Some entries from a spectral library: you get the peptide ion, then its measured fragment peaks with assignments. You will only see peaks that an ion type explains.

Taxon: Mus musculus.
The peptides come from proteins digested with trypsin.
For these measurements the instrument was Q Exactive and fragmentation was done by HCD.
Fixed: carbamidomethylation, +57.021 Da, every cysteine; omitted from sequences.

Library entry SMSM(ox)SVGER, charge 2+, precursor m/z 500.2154
72.081 5 [imm(V)]
84.045 3 [imm(E-H2O)]
104.053 12 [imm(M)]
112.087 2 [imm(R-NH3)]
158.092 5 [y1-NH3]
175.119 32 [y1]
187.071 2 [int. GE]
191.085 100 [a2]
217.064 4 [int. SM(ox)-H2O]
219.080 29 [b2]
235.074 12 [int. SM(ox)]
288.101 10 [b3-H2O]
304.095 4 [int. SM(ox)S-H2O]
304.161 3 [y2]
306.111 7 [b3]
322.107 4 [int. SM(ox)S]
338.658 2 [y6-H2O^2]
344.156 6 [y3-NH3]
361.183 36 [y3]
382.174 5 [y7-H2O^2]
443.226 2 [y4-NH3]
460.251 20 [y4]
529.273 8 [y5-H2O]
530.260 3 [y5-NH3]
547.283 73 [y5]
630.320 18 [y6-CH4SO]
694.318 11 [y6]
717.352 95 [y7-CH4SO]
763.341 3 [y7-H2O]
781.350 45 [y7]
Probability: 0.99

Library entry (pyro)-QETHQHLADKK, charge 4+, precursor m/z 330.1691
101.107 4 [imm(K)]
102.055 15 [imm(E)]
110.071 73 [imm(H)]
129.102 100 [y1-H2O]
129.594 17 [y2-NH3^2]
130.086 32 [y1-NH3]
147.113 31 [y1]
213.087 15 [a2]
241.081 9 [b2]
257.197 9 [y2-H2O]
258.181 8 [y2-NH3]
275.208 32 [y2]
315.166 4 [int. ADK]
326.182 4 [y8^3]
367.172 9 [int. THQ]
372.656 6 [b6^2]
390.235 7 [y3]
403.182 6 [int. HQH]
411.729 4 [y7-NH3^2]
437.213 5 [int. HLAD]
443.260 7 [y4-H2O]
451.194 7 [a4]
461.271 23 [y4]
479.188 4 [b4]
496.214 6 [int. ETHQ]
504.231 7 [int. THQH]
574.354 5 [y5]
607.246 7 [b5]
716.312 4 [a6]
726.294 4 [b6-H2O]
744.305 8 [b6]
Probability: 0.99

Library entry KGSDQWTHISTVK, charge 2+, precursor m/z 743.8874
110.071 36 [imm(H)]
129.102 100 [y1-H2O]
130.086 33 [y1-NH3]
147.112 69 [y1]
169.096 8 [b2-NH3]
171.076 15 [int. ST-H2O]
186.123 10 [b2]
189.086 6 [int. ST]
246.180 32 [y2]
251.150 6 [int. HI]
273.154 6 [b3]
347.228 30 [y3]
371.155 6 [b4-NH3]
388.181 46 [b4]
434.260 78 [y4]
461.711 14 [b8-H2O^2]
470.716 69 [b8^2]
499.212 9 [b5-NH3]
516.242 8 [b5]
527.259 33 [b9^2]
547.344 24 [y5]
561.769 22 [b10-H2O^2]
570.773 17 [b10^2]
612.292 62 [b11-H2O^2]
621.295 15 [b11^2]
621.799 16 [b11^2 M+1]
661.826 9 [b12-H2O^2]
662.326 16 [b12-NH3^2]
670.832 12 [b12^2]
674.319 9 [a6]
679.840 16 [y12^2]
684.404 25 [y6]
702.317 9 [b6]
734.875 12 [precursor-H2O^2]
735.378 38 [precursor-NH3^2]
785.351 9 [b7-H2O]
785.447 29 [y7]
803.365 21 [b7]
912.428 6 [a8]
923.397 9 [b8-NH3]
940.426 44 [b8]
971.531 26 [y8]
1025.511 16 [a9]
1036.490 7 [b9-NH3]
1053.512 32 [b9]
1082.565 7 [y9-NH3]
1099.587 12 [y9]
1140.539 10 [b10]
1223.569 6 [b11-H2O]
1224.575 8 [b11-H2O M+1]
1241.590 7 [b11]
1358.668 20 [y12]
Probability: 0.99

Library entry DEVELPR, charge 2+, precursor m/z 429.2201
70.065 15 [imm(P)]
72.081 60 [imm(V)]
84.045 17 [imm(E-H2O)]
86.097 87 [imm(L/I)]
88.039 15 [a1]
102.055 22 [imm(E)]
112.087 5 [imm(R-NH3)]
157.108 2 [y1-H2O]
158.092 5 [y1-NH3]
175.118 39 [y1]
201.122 10 [int. EV-CO]
211.107 9 [int. EV-H2O]
217.081 100 [a2]
227.065 2 [b2-H2O]
229.117 12 [int. EV]
245.076 76 [b2]
255.144 38 [y2-NH3]
272.171 33 [y2]
344.144 4 [b3]
368.229 4 [y3-NH3]
385.254 44 [y3]
496.286 13 [y4-H2O]
514.297 76 [y4]
613.365 61 [y5]
724.396 2 [y6-H2O]
Probability: 0.99

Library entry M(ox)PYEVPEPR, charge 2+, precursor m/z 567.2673
84.045 25 [imm(E-H2O)]
102.055 35 [imm(E)]
104.053 4 [imm(M)]
112.087 3 [imm(R-NH3)]
136.075 11 [imm(Y)]
158.092 4 [y1-NH3]
175.118 24 [y1]
181.096 24 [b2-CH4SO]
217.100 7 [a2]
245.094 11 [b2]
249.636 7 [y4^2]
255.144 15 [y2-NH3]
272.171 100 [y2]
344.159 9 [b3-CH4SO]
408.158 8 [b3]
473.203 5 [b4-CH4SO]
481.239 6 [y4-NH3]
489.233 4 [int. PYEV]
493.749 5 [y8^2]
498.266 62 [y4]
535.268 30 [precursor-CH4SO^2]
537.200 6 [b4]
558.262 4 [precursor-H2O^2]
572.270 4 [b5-CH4SO]
597.334 30 [y5]
636.266 3 [b5]
708.365 3 [y6-H2O]
726.376 31 [y6]
798.363 9 [b7-CH4SO]
889.439 27 [y7]
986.492 15 [y8]
Probability: 0.99